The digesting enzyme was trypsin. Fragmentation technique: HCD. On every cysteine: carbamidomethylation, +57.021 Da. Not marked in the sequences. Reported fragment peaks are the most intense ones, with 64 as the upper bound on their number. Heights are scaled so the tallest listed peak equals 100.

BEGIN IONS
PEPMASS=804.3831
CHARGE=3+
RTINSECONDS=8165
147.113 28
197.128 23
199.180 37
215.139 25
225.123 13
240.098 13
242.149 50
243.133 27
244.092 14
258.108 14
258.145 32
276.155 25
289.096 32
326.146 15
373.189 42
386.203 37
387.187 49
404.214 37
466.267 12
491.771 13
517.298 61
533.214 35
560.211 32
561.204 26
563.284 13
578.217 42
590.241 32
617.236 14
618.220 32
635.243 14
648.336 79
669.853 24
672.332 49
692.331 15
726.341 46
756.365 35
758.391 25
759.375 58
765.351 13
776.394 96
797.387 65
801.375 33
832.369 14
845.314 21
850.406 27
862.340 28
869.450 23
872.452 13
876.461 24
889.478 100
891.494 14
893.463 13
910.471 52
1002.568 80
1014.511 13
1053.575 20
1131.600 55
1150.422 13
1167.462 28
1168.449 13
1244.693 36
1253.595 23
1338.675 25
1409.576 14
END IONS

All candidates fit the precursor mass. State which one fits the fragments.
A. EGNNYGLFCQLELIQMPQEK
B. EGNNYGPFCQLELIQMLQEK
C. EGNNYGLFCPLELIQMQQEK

Choose B, EGNNYGPFCQLELIQMLQEK. Compare the matched b and y ions: 5 for A, 14 for B and 5 for C.

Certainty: 99%
Labelled peaks: y1 147.113, internal LE-CO 215.139, internal LE-H2O 225.123, internal QE-H2O 240.098, internal QL 242.149, internal LE 243.133, internal QE 258.108, y2-H2O 258.145, y2 276.155, internal CQ 289.096, internal IQM 373.189, y3-H2O 386.203, y3-NH3 387.187, y3 404.214, y4 517.298, internal PFCQ 533.214, b5-H2O 560.211, b5 578.217, b6-H2O 617.236, b6-NH3 618.220, b6 635.243, y5 648.336, y6-H2O 758.391, y6-NH3 759.375, y6 776.394, b8-NH3 862.340, y7-NH3 872.452, y7 889.478, y8 1002.568, y9 1131.600, b10-NH3 1150.422, b10 1167.462, y10 1244.693, b12 1409.576